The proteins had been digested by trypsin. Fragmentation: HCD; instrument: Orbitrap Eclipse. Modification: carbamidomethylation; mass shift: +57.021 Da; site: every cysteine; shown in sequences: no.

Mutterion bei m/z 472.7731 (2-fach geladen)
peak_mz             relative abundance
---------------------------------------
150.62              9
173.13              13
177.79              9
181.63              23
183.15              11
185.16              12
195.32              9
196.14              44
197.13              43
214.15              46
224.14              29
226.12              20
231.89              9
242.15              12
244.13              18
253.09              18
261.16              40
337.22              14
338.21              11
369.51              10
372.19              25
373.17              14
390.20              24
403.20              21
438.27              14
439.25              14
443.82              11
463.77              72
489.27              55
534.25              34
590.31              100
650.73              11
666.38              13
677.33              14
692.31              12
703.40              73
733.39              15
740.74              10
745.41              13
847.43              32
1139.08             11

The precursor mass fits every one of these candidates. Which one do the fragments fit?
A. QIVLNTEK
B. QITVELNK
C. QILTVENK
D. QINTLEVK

Candidate C: QILTVENK.

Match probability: 99%
Fragment matches:
ion	m/z
a2	214.15
b2-H2O	224.14
b2	242.15
y2-NH3	244.13
y2	261.16
b3-H2O	337.22
b3-NH3	338.21
y3-H2O	372.19
y3-NH3	373.17
y3	390.20
b4-H2O	438.27
b4-NH3	439.25
precursor-H2O++	463.77
y4	489.27
y5	590.31
b6-H2O	666.38
y6	703.40